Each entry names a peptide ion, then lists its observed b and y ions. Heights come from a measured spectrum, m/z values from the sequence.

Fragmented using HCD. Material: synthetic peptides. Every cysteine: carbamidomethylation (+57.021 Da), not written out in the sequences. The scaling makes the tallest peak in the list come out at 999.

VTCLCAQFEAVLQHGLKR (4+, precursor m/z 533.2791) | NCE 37
175.119 : 519 [y1];
201.123 : 240 [b2];
303.214 : 140 [y2];
305.693 : 250 [y5²⁺];
361.154 : 240 [b3];
369.722 : 40 [y6²⁺];
426.264 : 460 [y7²⁺];
473.319 : 709 [y4];
474.238 : 260 [b4];
475.798 : 300 [y8²⁺];
511.317 : 789 [y9²⁺];
575.838 : 340 [y10²⁺];
610.378 : 999 [y5];
634.269 : 150 [b5];
649.372 : 390 [y11²⁺];
713.402 : 40 [y12²⁺];
738.437 : 759 [y6];
833.364 : 50 [b7];
851.521 : 769 [y7];
950.589 : 260 [y8];
1021.627 : 340 [y9];
1150.669 : 60 [y10]

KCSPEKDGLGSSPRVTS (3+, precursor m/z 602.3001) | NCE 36
106.050 : 63 [y1];
207.098 : 42 [y2];
280.164 : 11 [y5²⁺];
289.133 : 147 [b2];
376.165 : 95 [b3];
423.195 : 116 [b7²⁺];
451.705 : 53 [b8²⁺];
462.267 : 21 [y4];
473.218 : 11 [b4];
508.247 : 32 [b9²⁺];
559.320 : 315 [y5];
602.320 : 725 [y12²⁺];
646.352 : 200 [y6];
666.841 : 21 [y13²⁺];
715.368 : 284 [y14²⁺];
730.355 : 74 [b6];
733.384 : 263 [y7];
750.367 : 74 [b14²⁺];
758.884 : 252 [y15²⁺];
790.405 : 999 [y8];
838.899 : 189 [y16²⁺];
845.382 : 21 [b7];
902.404 : 32 [b8];
903.489 : 105 [y9];
960.511 : 263 [y10];
1075.538 : 189 [y11];
1203.633 : 42 [y12];
1332.675 : 21 [y13];
1429.728 : 21 [y14]

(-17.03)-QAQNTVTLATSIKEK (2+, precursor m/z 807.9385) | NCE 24
147.113 : 70 [y1];
183.076 : 10 [b2];
276.155 : 110 [y2];
311.135 : 160 [b3];
404.250 : 180 [y3];
425.178 : 110 [b4];
495.795 : 10 [y9²⁺];
517.334 : 60 [y4];
526.226 : 629 [b5];
545.329 : 10 [y10²⁺];
595.853 : 50 [y11²⁺];
604.366 : 160 [y5];
625.294 : 120 [b6];
652.875 : 130 [y12²⁺];
705.414 : 250 [y6];
716.904 : 90 [y13²⁺];
726.342 : 150 [b7];
776.451 : 539 [y7];
839.426 : 30 [b8];
889.535 : 290 [y8];
910.463 : 70 [b9];
990.583 : 999 [y9];
1011.511 : 20 [b10];
1089.651 : 390 [y10];
1190.699 : 120 [y11];
1304.742 : 50 [y12];
1468.764 : 40 [b14]